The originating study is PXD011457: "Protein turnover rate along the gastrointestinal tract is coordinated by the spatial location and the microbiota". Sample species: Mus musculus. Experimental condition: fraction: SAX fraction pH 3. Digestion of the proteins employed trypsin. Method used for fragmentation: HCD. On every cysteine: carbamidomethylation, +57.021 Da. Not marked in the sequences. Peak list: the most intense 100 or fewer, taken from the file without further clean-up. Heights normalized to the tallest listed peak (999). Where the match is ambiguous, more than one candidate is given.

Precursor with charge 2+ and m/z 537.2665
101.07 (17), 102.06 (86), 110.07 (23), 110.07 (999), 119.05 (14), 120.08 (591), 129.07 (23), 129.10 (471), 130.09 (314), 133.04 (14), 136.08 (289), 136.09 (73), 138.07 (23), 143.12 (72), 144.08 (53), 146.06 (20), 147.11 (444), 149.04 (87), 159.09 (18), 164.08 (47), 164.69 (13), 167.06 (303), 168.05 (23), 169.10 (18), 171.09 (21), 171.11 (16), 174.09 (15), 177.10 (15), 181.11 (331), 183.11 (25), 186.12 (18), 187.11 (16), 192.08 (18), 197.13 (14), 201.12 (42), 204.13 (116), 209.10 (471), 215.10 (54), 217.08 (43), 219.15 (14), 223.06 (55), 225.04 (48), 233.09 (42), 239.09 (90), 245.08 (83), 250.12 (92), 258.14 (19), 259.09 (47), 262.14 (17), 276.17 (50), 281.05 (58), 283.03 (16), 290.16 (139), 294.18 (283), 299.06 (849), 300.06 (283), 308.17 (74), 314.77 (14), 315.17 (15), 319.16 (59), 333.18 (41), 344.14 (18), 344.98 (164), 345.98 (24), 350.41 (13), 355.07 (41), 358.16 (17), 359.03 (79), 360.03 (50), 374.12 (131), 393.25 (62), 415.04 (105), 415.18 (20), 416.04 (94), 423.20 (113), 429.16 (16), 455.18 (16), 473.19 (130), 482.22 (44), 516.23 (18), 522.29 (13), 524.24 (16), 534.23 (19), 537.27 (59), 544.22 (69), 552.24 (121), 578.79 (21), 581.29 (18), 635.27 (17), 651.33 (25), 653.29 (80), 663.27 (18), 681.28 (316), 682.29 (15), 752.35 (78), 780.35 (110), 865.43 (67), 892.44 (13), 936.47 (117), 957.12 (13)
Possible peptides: {"HAVDEEVFK": 0.99}
Explained intensity: 61%
Ion assignments: imm E at 102.06, imm H at 110.07, imm F at 120.08, y1-18 at 129.10, y1-17 at 130.09, AV-28 internal at 143.12, y1 at 147.11, AV internal at 171.11, a2 at 181.11, VD-28 internal at 187.11, b2 at 209.10, VD internal at 215.10, DE-28 internal at 217.08, DE internal at 245.08, EE internal at 259.09, y2-18 at 276.17, b3-18 at 290.16, y2 at 294.18, b3 at 308.17, VDE internal at 344.14, EEV internal at 358.16, DEE internal at 374.12, y3 at 393.25, AVDE internal at 415.18, b4 at 423.20, VDEE internal at 473.19, y4 at 522.29, a5 at 524.24, b5-18 at 534.23, parent^2 at 537.27, b5 at 552.24, y5 at 651.33, a6 at 653.29, b6-18 at 663.27, b6 at 681.28, b6+i at 682.29, a7 at 752.35, b7 at 780.35, y7 at 865.43, y8 at 936.47